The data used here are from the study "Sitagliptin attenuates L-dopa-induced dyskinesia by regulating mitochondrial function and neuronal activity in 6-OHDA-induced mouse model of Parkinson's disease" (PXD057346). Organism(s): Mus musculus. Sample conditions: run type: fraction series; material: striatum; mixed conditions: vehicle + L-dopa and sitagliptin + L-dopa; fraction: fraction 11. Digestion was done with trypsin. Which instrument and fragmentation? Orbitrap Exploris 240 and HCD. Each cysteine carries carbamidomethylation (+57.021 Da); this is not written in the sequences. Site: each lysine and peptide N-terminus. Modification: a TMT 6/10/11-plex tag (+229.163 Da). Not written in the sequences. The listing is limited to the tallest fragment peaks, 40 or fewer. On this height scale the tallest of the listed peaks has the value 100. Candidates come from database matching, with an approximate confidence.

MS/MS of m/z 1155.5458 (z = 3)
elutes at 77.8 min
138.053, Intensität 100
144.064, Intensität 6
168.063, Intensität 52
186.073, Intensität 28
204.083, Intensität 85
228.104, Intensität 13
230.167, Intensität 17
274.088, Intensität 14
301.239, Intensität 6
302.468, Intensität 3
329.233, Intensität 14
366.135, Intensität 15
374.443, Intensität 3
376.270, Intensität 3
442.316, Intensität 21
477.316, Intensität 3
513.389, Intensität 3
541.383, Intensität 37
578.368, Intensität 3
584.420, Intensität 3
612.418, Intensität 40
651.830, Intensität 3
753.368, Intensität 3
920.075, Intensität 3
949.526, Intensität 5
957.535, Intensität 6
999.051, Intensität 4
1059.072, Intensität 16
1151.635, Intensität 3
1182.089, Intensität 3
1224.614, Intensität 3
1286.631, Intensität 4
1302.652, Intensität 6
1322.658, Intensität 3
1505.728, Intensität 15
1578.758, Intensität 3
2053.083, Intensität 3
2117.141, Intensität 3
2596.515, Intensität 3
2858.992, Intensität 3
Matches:
1. VLVAPPSEEANTTK with an N-glycan of about 1550 Da, composition not settled, taking the precursor as the M+1 isotope peak | 90%
Neutral mass: 3463.616 Da
Peak identities: 376.270 = y_1, 477.316 = y_2, 578.368 = y_3, 1302.652 = y_10, 651.830 = y_10++, 329.233 = b_1, 442.316 = b_2, 541.383 = b_3, 612.418 = b_4, 1151.635 = b_9, 301.239 = a_1, 513.389 = a_3, 584.420 = a_4, 138.053 = oxonium HexNAc fragment, 144.064 = oxonium HexNAc fragment, 168.063 = oxonium HexNAc-2H2O, 186.073 = oxonium HexNAc-H2O, 204.083 = oxonium HexNAc, 366.135 = oxonium HexHexNAc, 957.535 = Y0++, 1059.072 = Y1++, 1322.658 = Y4++, 2117.141 = Y1, 230.167 = whole tag